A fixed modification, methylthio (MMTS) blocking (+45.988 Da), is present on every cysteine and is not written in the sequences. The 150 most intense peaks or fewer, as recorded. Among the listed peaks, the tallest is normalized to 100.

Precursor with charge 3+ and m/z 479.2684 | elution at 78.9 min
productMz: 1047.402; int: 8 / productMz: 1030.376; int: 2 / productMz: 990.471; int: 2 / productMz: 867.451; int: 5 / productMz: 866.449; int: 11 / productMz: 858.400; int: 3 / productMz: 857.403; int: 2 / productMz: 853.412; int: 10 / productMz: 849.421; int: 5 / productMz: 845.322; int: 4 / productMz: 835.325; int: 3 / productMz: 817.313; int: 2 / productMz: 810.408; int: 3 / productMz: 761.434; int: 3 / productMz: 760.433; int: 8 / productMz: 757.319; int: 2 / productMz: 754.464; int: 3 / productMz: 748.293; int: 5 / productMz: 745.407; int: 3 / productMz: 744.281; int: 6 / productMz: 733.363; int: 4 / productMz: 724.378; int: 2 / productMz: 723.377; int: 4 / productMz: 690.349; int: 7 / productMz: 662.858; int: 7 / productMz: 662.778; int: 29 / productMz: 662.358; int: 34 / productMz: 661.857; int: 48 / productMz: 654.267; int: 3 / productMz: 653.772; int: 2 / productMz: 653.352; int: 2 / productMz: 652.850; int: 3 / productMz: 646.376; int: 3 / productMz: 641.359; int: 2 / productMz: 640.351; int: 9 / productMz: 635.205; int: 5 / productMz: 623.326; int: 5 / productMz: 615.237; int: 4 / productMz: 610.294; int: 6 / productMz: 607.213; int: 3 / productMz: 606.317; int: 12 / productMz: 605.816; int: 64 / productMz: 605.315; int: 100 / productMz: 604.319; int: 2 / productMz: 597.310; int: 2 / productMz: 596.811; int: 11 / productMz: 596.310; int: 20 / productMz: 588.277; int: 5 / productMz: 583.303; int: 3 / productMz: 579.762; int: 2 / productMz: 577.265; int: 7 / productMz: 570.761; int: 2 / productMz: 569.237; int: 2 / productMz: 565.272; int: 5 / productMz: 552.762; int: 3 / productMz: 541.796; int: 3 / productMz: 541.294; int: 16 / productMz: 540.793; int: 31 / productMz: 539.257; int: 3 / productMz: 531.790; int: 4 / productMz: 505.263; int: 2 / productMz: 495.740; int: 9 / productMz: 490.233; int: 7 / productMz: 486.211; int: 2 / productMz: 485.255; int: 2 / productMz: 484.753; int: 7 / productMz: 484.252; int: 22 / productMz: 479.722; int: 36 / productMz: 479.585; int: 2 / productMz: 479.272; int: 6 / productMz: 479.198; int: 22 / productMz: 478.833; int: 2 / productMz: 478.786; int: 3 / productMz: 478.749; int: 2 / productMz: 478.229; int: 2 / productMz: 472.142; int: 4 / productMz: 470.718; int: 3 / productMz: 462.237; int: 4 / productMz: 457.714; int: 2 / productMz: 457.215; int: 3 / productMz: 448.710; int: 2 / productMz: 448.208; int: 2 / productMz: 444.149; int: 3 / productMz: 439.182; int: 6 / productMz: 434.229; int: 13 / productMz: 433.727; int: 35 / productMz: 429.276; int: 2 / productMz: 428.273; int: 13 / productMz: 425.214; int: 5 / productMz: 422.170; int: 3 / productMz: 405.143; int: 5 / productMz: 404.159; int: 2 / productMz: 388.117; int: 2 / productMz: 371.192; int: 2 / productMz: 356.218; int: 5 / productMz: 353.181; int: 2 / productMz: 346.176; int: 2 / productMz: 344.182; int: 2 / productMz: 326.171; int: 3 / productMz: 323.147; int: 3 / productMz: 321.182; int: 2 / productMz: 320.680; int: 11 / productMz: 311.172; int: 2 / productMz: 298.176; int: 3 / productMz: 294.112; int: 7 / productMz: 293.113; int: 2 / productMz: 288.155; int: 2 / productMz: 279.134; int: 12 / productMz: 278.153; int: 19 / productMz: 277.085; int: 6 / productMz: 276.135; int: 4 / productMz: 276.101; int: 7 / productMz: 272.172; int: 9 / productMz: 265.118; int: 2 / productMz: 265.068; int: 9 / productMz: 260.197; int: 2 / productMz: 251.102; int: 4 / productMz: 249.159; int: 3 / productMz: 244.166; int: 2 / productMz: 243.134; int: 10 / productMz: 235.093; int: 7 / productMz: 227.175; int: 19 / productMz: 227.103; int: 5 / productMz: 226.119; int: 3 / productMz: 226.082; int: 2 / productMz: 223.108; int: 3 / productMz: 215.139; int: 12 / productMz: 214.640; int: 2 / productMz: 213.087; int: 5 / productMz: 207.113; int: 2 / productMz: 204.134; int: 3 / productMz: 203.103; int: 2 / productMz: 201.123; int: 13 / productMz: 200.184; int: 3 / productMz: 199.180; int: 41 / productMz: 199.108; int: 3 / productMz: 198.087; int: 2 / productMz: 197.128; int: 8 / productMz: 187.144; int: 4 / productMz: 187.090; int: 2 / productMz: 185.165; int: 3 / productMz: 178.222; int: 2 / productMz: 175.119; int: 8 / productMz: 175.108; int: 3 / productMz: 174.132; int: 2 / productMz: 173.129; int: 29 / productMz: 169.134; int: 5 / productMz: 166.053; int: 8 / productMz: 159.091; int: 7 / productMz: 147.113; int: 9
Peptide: ILELTPEPDRPR (0.99)
Mods: none; Elemental formula: C63H106N18O20; Matched intensity: 57%; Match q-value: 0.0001; Organism: Mus musculus
Peak labels:
m/z 605.32: y10 2+
m/z 605.82: y10 2+ M+1
m/z 661.86: y11 2+
m/z 199.18: a2
m/z 433.73: y7 2+
m/z 662.36: y11 2+ M+1
m/z 540.79: y9 2+
m/z 484.25: y8 2+
m/z 596.31: y10-H2O 2+
m/z 227.18: b2
m/z 541.29: y9 2+ M+1
m/z 428.27: y3
m/z 434.23: y7 2+ M+1
m/z 606.32: y10 2+ M+2
m/z 215.14: internal LT
m/z 320.68: y5 2+
m/z 596.81: y10-H2O 2+ M+1
m/z 866.45: y7
m/z 243.13: internal LE
m/z 272.17: y2
m/z 640.35: y5
m/z 175.12: y1
m/z 197.13: internal LT-H2O
m/z 662.86: y11 2+ M+2
m/z 484.75: y8 2+ M+1
m/z 479.27: precursor 3+
m/z 439.18: internal PEPD
m/z 213.09: internal PD
m/z 356.22: b3
m/z 227.10: internal PE
m/z 849.42: y7-NH3
m/z 425.21: y7-NH3 2+
m/z 867.45: y7 M+1
m/z 623.33: y5-NH3
m/z 531.79: y9-H2O 2+
m/z 187.14: internal LT-CO
m/z 541.80: y9 2+ M+2
m/z 200.18: a2 M+1
m/z 652.85: y11-H2O 2+
m/z 199.11: internal TP
m/z 326.17: internal ELT-H2O
m/z 321.18: y5 2+ M+1
m/z 597.31: y10-H2O 2+ M+2
m/z 344.18: internal ELT
m/z 641.36: y5 M+1
m/z 653.35: y11-H2O 2+ M+1
m/z 485.26: y8 2+ M+2
m/z 214.64: y3 2+
m/z 429.28: y3 M+1
Likely co-fragmented peptide: ICANHYISPDMK, 3+, precursor 479.88. Ions: y1 147.11, y2 278.15, y4 490.23, y5 577.27, y6 690.35, b6 748.29, y7 853.41, y8 990.47

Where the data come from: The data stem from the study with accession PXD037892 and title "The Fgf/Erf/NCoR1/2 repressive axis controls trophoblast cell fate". The sample was sourced from Mus musculus. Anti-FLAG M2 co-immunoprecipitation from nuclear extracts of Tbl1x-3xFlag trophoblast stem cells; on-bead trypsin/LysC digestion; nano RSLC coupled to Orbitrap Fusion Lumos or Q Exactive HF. Sample conditions: strain: TSGFP trophoblast stem cell line; material: trophoblast stem cells; genotype: Tbl1x-3xFlag overexpression; treatment: PD0325901; dose: 3 µM; extract: anti-FLAG co-immunoprecipitation of nuclear extract, on-bead digest; method: Orbitrap Fusion Lumos. Digestion protease: trypsin. Fragmentation was done with HCD.